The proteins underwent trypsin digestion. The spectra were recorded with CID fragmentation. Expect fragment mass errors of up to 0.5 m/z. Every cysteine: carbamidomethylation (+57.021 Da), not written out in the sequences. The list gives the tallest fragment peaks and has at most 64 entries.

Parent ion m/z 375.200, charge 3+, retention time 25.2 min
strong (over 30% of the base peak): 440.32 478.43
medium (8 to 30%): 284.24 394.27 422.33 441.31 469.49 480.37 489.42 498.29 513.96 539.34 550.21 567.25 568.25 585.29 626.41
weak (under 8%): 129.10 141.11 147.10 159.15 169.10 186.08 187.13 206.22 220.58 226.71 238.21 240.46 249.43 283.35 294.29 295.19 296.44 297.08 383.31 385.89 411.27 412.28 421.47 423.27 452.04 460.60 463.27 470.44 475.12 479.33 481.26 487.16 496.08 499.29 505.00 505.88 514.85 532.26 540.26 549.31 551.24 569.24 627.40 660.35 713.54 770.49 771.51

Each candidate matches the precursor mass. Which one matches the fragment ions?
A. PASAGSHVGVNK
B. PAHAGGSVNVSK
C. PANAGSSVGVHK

C, that is, PANAGSSVGVHK.

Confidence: 99%
Fragment annotation: 147.10 [y1], 284.24 [y2], 383.31 [y3], 440.32 [y4], 539.34 [y5], 626.41 [y6], 713.54 [y7], 770.49 [y8], 385.89 [y8^2+], 478.43 [y10^2+], 513.96 [y11^2+], 169.10 [b2], 411.27 [b5], 498.29 [b6], 585.29 [b7], 489.42 [b11^2+], 129.10 [y1-H2O], 422.33 [y4-H2O], 469.49 [y10-H2O^2+], 394.27 [b5-NH3], 567.25 [b7-H2O], 480.37 [b11-H2O^2+], 141.11 [a2], 441.31 [y4 isotope], 499.29 [b6 isotope], 540.26 [y5 isotope], 627.40 [y6 isotope], 771.51 [y8 isotope]